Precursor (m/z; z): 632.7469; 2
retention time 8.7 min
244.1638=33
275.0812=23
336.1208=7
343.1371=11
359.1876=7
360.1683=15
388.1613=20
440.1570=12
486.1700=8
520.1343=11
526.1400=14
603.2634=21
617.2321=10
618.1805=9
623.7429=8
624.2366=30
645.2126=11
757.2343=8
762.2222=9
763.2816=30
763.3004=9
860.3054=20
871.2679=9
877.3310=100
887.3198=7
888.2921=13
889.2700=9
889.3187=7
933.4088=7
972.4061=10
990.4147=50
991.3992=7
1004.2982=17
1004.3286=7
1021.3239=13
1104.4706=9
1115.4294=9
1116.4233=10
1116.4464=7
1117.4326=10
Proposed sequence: C[Carbamidomethyl]NINC[Carbamidomethyl]DEDPK (confidence 99%)
Molecular formula: C48H77N15O21S2 | Theoretical neutral mass: 1263.4860 Da | Intensity explained: 68% | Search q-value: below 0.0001 | Observed mass: 1263.479 Da | Residues the ladder does not order: D6-E7, P9-K10
What each peak is: y7 at 877.33, y8 at 990.41, y2 at 244.16, parent-NH3^2 at 624.24, b2 at 275.08, y5 at 603.26, b3 at 388.16, y7-NH3 at 860.31, b8-NH3 at 1004.30, a3 at 360.17, b7-H2O at 888.29, b8 at 1021.32, b5-NH3 at 645.21, internal C[Carbamidomethyl]DED at 520.13, y8-H2O at 972.41, y6 at 763.30, b7-NH3 at 889.27, y9 at 1104.47, parent-H2O^2 at 623.74, y3 at 359.19

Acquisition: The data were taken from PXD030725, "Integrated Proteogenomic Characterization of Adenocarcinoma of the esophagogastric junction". Sampled organism(s): Homo sapiens. Sample details: material: esophagogastric junction tissue. Enzymatic digestion was performed using trypsin. The data come from autoflex.